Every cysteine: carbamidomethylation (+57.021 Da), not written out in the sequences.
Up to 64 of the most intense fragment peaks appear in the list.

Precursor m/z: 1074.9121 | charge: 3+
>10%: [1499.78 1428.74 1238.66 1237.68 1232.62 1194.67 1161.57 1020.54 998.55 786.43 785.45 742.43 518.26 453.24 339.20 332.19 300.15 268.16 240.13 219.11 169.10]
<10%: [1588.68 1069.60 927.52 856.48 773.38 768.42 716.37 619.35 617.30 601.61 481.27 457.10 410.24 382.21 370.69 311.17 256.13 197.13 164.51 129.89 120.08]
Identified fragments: 785.45 = y7+; 856.48 = y8+; 927.52 = y9+; 998.55 = y10+; 1069.60 = y11+; 1237.68 = y13+; 619.35 = y13++; 219.11 = b2+; 332.19 = b3+; 518.26 = b5+; 773.38 = b8+; 1161.57 = b12+; 1232.62 = b13+; 1428.74 = b15+; 1499.78 = b16+; 768.42 = y7-NH3+; 169.10 = int. AP; 197.13 = int. PV; 240.13 = int. AAP; 256.13 = int. PSA; 268.16 = int. APV; 300.15 = int. LAD; 311.17 = int. AAAP; 339.20 = int. AAPV; 382.21 = int. PAAAA; 410.24 = int. PVAAA; 453.24 = int. PAAAAA; 120.08 = imm. F
Proposed peptide: AFLADPSAFVAAAPVAAATTAAPAAAAAPAK(carb)VEAK (doubtful)
Measured neutral mass: 3221.714 Da

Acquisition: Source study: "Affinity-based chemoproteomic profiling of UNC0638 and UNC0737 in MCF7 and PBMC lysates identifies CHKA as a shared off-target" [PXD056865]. The biological material was derived from Homo sapiens. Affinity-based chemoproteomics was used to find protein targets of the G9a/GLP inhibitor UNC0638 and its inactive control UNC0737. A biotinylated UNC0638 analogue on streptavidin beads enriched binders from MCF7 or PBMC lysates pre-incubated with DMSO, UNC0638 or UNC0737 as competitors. Sample conditions: strain: peripheral blood mononuclear cells; material: whole cell lysate; extract: affinity pull-down on immobilised UNC0965 (biotinylated UNC0638). Enzyme: trypsin. Spectra were acquired on Q Exactive. The peak lists were processed by MaxQuant, which moves fragments of known charge to their 1+ m/z.